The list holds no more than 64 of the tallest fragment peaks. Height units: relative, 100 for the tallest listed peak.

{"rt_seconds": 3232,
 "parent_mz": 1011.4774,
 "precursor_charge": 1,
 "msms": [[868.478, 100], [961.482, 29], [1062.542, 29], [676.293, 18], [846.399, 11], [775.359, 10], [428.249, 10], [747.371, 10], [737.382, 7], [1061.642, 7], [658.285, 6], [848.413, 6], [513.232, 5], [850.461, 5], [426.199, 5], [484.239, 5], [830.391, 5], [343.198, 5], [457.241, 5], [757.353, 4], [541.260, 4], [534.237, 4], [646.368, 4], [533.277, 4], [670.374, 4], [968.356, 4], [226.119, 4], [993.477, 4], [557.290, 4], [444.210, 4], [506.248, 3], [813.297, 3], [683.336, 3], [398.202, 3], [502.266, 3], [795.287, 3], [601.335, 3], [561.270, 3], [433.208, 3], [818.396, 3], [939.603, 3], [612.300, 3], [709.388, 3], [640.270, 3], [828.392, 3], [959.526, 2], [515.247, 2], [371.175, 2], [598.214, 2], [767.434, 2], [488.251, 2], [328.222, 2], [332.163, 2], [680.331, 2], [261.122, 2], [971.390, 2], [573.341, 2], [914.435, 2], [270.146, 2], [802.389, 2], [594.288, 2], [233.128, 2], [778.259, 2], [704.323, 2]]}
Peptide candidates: {"YPATGADVAF": 0.99}
Modifications: none; Molecular formula: C47H66N10O15; Calculated mass: 1010.4709 Da; Error: -0.8 ppm; Intensity explained: 24%; Backbone bonds with an ion: 8 of 9; Protein: Protein YIF1A (YIF1A, O95070); Residues: 40-49; Taxon: Homo sapiens; Measured neutral mass: 1010.470 Da; Residues whose order the peaks leave open: G5-A6
Fragment assignments: 233.128 a2, 261.122 b2, 270.146 int PAT, 332.163 b3, 398.202 int PATGA, 433.208 b4, 513.232 int PATGAD, 561.270 b6, 658.285 b7-H2O, 676.293 b7, 680.331 y7, 747.371 a8, 757.353 b8-H2O, 775.359 b8, 828.392 b9-H2O, 846.399 b9, 848.413 y9, 993.477 precursor-H2O

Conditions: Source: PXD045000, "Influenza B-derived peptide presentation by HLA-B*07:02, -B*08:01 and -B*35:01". Source species: Homo sapiens. Sample details: strain: C1R.B*07:02; material: B-lymphoblastoid cells; genotype: transfected with HLA-B*07:02; treatment: uninfected; extract: HLA class I peptides immunopurified with W6/32 antibody; fraction: pool 7. Data were acquired on peptides that had not been treated with a protease. Instrument | Q Exactive.